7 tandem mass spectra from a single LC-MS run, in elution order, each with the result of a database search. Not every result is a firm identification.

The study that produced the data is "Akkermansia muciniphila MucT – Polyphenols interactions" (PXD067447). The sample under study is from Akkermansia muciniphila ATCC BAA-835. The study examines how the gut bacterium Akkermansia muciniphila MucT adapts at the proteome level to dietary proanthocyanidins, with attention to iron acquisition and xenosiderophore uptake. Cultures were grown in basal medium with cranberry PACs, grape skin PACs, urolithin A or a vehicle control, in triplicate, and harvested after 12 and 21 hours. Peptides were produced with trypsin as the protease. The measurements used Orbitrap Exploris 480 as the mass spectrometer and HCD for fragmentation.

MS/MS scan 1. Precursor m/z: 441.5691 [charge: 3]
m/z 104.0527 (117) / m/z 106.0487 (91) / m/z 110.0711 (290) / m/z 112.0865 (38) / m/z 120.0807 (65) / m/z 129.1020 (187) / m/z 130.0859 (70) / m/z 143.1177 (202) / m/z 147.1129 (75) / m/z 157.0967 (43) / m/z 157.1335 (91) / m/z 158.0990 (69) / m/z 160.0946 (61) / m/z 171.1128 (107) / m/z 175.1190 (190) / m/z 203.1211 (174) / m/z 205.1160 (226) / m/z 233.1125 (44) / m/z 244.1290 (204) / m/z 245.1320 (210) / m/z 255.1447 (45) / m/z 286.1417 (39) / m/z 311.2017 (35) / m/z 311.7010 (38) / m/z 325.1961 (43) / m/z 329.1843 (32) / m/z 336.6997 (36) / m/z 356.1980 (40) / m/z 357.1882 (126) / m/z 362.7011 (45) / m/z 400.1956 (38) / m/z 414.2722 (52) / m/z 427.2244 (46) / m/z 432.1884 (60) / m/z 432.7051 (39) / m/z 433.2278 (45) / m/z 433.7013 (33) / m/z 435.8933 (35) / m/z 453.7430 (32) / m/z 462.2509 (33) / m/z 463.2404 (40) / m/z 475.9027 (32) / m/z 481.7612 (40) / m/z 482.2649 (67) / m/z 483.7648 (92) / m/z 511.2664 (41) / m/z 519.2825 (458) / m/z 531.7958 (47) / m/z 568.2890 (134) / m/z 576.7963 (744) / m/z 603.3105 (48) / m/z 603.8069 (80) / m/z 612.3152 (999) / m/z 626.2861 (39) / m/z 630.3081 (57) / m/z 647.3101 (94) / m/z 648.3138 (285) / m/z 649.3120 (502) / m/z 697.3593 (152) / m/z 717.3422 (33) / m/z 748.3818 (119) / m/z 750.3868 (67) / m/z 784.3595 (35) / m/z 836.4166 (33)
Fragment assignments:
175.12: y1
568.29: y5
362.70: y6²⁺
427.22: y7²⁺
483.76: y8²⁺
519.28: y9²⁺
576.80: y10²⁺
612.32: y11²⁺
171.11: b2
286.14: b3
357.19: y3-NH3
836.42: y7-NH3
603.31: y11-H2O²⁺
603.81: y11-NH3²⁺
143.12: a2
435.89: parent-NH3³⁺
110.07: imm. H
112.09: imm. R-NH3
Peptide matches:
  VADALERGHAQR (0.99)
Mods: none
Matched intensity: 48%
Backbone bonds with an ion: 8 of 11
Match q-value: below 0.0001
Protein's organism: Akkermansia muciniphila
Neutral mass: 1321.685 Da

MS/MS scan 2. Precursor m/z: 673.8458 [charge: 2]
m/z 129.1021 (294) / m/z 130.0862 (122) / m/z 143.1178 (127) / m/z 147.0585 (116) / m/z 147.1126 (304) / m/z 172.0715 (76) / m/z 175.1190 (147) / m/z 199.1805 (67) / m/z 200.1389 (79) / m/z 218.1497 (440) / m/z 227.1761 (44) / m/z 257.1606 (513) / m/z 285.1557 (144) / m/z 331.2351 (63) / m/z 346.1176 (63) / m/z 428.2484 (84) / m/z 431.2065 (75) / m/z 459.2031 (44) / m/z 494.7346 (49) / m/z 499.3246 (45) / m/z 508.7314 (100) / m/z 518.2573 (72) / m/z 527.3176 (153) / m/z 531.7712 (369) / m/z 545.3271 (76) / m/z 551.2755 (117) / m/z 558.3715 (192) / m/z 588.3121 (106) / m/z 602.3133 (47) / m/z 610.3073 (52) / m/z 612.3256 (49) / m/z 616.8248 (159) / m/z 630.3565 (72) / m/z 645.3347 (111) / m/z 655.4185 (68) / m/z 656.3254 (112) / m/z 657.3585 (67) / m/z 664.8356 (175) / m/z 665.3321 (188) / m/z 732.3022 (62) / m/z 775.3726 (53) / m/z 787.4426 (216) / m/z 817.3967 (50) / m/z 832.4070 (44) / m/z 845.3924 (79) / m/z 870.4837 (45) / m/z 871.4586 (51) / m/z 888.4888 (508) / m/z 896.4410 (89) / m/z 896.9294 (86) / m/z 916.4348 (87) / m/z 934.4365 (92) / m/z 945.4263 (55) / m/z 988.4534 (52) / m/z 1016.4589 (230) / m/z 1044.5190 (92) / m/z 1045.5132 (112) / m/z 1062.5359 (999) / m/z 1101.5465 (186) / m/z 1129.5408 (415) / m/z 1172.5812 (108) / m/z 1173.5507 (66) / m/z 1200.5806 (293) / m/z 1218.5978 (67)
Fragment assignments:
147.11: y1
218.15: y2
331.24: y3
227.18: b2
1016.46: b9
508.73: b9²⁺
1129.54: b10
1200.58: b11
129.10: y1-H2O
130.09: y1-NH3
200.14: y2-H2O
988.45: y9-NH3
494.73: y9-NH3²⁺
199.18: a2
1101.55: a10
1172.58: a11
664.84: parent-H2O²⁺
665.33: parent-NH3²⁺
Peptide matches:
  LIDKCPNCELAK (0.90)
Mods: none
Matched intensity: 34%
Backbone bonds with an ion: 4 of 11
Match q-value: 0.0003
Protein's organism: Akkermansia muciniphila
Neutral mass: 1345.677 Da

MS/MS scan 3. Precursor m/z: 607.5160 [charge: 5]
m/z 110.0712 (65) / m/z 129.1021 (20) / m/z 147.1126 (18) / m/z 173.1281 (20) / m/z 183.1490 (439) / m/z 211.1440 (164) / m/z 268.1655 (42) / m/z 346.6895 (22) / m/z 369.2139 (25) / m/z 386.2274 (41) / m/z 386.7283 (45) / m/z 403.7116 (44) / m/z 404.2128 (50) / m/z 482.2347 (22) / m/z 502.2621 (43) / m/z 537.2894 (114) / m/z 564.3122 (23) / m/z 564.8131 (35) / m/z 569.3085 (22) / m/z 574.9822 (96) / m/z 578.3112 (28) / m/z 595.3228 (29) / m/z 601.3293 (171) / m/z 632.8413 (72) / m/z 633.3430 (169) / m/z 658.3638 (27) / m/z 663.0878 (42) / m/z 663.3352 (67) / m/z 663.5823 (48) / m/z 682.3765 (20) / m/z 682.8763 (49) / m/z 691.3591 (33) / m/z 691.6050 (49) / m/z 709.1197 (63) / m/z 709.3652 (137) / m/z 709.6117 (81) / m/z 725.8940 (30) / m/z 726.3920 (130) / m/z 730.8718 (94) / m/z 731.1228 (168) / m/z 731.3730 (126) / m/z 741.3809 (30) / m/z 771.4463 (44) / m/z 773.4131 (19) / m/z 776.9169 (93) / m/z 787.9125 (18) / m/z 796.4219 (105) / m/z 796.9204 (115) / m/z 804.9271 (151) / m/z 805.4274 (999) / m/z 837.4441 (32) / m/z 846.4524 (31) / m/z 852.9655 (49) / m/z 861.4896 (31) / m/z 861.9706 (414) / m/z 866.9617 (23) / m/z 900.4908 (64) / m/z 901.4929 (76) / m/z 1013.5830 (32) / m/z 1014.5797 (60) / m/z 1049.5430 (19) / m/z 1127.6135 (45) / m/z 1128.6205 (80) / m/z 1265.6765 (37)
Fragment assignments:
773.41: b22³⁺
173.13: a2
110.07: imm. H
Peptide matches:
  LSALGPGGLNRDRAGFEVRDVHPSHYGR (0.60)
  something unlisted (0.40)
Neutral mass: 3032.544 Da

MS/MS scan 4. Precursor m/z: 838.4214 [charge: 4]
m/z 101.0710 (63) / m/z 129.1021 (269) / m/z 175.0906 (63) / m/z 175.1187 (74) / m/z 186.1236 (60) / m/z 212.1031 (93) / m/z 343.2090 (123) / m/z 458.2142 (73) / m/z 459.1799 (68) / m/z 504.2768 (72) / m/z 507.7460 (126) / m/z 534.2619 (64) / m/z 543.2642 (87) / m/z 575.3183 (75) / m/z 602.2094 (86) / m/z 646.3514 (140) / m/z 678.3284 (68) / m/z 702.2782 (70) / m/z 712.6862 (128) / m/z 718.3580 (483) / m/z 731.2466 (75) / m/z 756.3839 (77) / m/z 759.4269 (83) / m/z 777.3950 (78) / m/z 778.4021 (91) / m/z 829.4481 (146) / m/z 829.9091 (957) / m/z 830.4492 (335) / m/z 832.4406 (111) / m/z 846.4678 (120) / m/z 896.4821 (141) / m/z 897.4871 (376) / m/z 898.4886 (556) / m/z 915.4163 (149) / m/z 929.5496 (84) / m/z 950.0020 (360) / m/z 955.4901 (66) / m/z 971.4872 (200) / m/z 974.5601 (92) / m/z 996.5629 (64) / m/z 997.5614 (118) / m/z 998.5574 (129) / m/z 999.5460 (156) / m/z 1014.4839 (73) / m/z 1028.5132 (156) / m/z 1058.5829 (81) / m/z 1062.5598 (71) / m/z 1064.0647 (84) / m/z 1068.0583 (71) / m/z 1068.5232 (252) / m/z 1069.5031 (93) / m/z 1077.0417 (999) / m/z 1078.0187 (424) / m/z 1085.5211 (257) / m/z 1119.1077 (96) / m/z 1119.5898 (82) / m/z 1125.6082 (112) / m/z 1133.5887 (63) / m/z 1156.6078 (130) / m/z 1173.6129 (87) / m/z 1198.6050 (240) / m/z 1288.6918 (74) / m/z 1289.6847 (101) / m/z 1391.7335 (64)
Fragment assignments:
504.28: y5
575.32: y6
646.35: y7
846.47: y9
974.56: y10
971.49: y19²⁺
1028.51: y20²⁺
1077.04: y21²⁺
718.36: y21³⁺
186.12: b2
915.42: b8
458.21: b8²⁺
1014.48: b9
507.75: b9²⁺
1085.52: b10
543.26: b10²⁺
1198.61: b11
129.10: y1-H2O
829.45: y9-NH3
1068.52: y21-NH3²⁺
534.26: b10-H2O²⁺
101.07: imm. Q
Peptide matches:
  GKEENQTQVALPNGGNFDYNSIKTVAASGNVK (0.90)
Mods: none
Matched intensity: 40%
Backbone bonds with an ion: 12 of 31
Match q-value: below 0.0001
Protein's organism: Akkermansia muciniphila
Neutral mass: 3349.656 Da

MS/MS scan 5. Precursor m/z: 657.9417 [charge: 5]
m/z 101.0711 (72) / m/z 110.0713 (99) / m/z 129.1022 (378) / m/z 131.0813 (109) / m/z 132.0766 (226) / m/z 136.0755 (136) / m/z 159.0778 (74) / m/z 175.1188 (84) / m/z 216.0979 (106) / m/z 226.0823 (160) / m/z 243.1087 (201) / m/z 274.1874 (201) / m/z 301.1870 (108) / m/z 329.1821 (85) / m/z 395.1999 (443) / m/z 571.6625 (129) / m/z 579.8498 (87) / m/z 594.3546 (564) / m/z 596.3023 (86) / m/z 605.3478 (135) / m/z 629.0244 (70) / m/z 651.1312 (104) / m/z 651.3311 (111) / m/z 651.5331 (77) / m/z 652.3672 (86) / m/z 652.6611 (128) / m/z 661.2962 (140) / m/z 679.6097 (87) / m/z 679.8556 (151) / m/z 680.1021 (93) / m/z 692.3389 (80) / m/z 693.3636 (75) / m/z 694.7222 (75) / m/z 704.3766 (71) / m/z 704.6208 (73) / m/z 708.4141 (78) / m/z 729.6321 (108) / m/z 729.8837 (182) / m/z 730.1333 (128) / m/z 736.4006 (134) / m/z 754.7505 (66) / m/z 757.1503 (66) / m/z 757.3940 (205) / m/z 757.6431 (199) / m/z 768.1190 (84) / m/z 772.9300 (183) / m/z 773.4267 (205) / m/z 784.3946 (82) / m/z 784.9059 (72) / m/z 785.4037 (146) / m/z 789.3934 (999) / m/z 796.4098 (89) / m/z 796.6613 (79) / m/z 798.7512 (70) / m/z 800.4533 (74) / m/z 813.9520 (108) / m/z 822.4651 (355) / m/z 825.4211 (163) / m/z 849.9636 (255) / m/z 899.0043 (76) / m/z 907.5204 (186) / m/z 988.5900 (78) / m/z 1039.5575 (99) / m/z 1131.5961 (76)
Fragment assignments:
692.34: y5
789.39: y6
395.20: y6²⁺
736.40: y12²⁺
800.45: y13²⁺
571.66: y14³⁺
1039.56: y17²⁺
693.36: y17³⁺
1131.60: y19²⁺
754.75: y19³⁺
243.11: b2
757.39: b20³⁺
129.10: y1-H2O
226.08: b2-NH3
329.18: internal QTV
101.07: imm. Q
110.07: imm. H
136.08: imm. Y
Peptide matches:
  NQQTVANHMAIYSDLKVLKDQVPEEMRK (0.90)
Mods: none
Matched intensity: 37%
Backbone bonds with an ion: 9 of 27
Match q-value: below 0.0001
Protein's organism: Akkermansia muciniphila
Neutral mass: 3284.672 Da

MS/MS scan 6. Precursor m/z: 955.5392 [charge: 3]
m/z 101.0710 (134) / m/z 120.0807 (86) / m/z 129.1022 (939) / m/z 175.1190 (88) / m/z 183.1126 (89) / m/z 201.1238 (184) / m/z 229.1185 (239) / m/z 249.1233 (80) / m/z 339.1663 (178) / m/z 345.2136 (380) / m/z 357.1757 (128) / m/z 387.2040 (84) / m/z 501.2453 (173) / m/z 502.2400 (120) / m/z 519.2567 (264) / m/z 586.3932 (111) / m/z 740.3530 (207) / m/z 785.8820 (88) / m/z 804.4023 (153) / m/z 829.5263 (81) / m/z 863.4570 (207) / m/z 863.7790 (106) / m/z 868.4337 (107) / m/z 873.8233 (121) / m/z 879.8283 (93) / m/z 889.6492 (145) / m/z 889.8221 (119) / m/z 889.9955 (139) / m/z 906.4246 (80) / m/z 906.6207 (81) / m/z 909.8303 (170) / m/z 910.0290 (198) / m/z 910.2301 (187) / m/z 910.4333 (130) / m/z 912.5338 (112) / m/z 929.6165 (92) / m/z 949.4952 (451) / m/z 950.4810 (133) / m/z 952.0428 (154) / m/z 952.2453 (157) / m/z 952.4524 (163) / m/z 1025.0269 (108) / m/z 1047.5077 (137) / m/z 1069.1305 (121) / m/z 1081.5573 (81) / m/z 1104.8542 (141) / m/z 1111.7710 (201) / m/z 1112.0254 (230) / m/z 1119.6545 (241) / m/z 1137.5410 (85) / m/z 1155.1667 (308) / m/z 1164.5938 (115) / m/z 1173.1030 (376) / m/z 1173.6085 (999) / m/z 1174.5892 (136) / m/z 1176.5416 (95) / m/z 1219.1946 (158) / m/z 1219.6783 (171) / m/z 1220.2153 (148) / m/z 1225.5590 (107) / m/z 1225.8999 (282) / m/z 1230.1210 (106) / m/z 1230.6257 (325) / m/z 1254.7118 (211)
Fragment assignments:
175.12: y1
1069.13: y19²⁺
1119.65: y20²⁺
1155.17: y21²⁺
1219.19: y22²⁺
1254.71: y23²⁺
229.12: b2
357.18: b3
339.17: b3-H2O
910.43: b9-H2O
201.12: a2
101.07: imm. Q
Peptide matches:
  EVQAQATAEVLKLEQEGKAQALLIQR (0.90)
Mods: none
Matched intensity: 18%
Backbone bonds with an ion: 7 of 25
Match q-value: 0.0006
Protein's organism: Akkermansia muciniphila
Neutral mass: 2863.596 Da

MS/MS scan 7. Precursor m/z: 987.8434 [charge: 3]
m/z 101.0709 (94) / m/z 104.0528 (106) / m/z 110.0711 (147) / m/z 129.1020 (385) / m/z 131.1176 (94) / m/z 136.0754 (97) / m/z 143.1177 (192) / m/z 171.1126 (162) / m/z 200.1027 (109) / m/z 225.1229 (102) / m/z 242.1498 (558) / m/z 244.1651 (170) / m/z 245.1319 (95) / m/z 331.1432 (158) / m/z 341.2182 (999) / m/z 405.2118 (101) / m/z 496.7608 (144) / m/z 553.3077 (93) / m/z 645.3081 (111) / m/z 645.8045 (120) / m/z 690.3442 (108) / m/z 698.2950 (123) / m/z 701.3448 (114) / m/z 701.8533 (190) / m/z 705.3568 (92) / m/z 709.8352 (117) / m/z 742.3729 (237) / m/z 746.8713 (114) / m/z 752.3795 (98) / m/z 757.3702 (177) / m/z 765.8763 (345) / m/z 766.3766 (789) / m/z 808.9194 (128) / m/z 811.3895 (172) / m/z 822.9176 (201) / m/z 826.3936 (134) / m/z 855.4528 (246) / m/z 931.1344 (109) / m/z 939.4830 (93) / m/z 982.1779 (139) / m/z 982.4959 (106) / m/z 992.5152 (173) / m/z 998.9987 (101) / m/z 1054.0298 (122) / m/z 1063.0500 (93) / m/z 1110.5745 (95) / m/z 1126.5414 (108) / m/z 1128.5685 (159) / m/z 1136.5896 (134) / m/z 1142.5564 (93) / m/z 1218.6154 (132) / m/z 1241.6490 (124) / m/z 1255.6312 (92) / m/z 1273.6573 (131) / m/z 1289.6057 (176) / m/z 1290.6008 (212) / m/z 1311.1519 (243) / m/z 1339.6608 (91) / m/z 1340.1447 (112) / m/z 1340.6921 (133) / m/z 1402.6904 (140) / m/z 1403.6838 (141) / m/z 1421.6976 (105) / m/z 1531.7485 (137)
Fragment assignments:
244.17: y2
341.22: y3
742.37: y7
855.45: y8
992.52: y9
496.76: y9²⁺
553.31: y10²⁺
1421.70: y14
746.87: y15²⁺
811.39: y16²⁺
999.00: y19²⁺
1063.05: y20²⁺
1136.59: y21²⁺
1339.66: y24²⁺
931.13: y25³⁺
171.11: b2
690.34: b6
1128.57: b9
1241.65: b10
1054.03: b19²⁺
1110.57: b20²⁺
1218.62: b22²⁺
1311.15: b24²⁺
129.10: y1-H2O
1403.68: y14-H2O
143.12: a2
101.07: imm. Q
110.07: imm. H
136.08: imm. Y
Peptide matches:
  AVIDQYFKYLVEAGGSDLHLSEGQPPK (0.99)
Mods: none
Matched intensity: 47%
Backbone bonds with an ion: 17 of 26
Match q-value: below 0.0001
Protein's organism: Akkermansia muciniphila
Neutral mass: 2960.508 Da